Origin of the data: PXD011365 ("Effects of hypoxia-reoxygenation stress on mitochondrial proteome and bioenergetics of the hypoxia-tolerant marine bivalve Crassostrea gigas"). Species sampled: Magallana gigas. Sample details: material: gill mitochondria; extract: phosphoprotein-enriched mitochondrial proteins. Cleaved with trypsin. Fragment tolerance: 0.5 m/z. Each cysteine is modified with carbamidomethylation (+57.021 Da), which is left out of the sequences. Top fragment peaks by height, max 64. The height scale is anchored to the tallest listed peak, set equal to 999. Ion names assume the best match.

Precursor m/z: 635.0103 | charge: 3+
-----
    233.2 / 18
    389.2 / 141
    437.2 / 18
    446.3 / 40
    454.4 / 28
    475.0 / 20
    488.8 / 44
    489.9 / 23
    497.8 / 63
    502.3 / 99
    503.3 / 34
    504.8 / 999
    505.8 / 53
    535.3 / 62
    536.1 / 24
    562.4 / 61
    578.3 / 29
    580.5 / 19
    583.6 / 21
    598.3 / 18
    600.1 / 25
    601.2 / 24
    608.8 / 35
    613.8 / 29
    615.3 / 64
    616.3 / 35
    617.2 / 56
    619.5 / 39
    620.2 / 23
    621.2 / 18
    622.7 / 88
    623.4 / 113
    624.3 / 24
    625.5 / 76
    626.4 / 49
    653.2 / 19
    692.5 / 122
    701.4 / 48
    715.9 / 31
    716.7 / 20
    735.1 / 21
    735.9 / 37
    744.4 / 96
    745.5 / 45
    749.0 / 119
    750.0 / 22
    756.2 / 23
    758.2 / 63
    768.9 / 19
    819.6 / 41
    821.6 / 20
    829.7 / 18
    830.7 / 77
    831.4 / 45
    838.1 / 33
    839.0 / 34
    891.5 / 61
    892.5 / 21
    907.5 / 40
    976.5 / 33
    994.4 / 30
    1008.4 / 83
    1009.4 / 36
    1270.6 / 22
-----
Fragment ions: 389.2: y3 +NQK; 502.3: y4 +I; 615.3: y5 +L; 744.4: y6 +E; 891.5: y7 +F; 446.3: y7 2+; 715.9: y12 2+; 701.4: b12 2+; 907.5: b8-H2O; 1270.6: b11-H2O; 692.5: b12-H2O 2+; 749.0: b13-H2O 2+; 503.3: y4 isotope; 745.5: y6 isotope; 892.5: y7 isotope
Top hit: ELTEKPNLSFELINQK
Confidence in the match: 0.99
Bond coverage: 6 of 15; Stretches of unproven order: E1-E4, K5-S9, N14-K16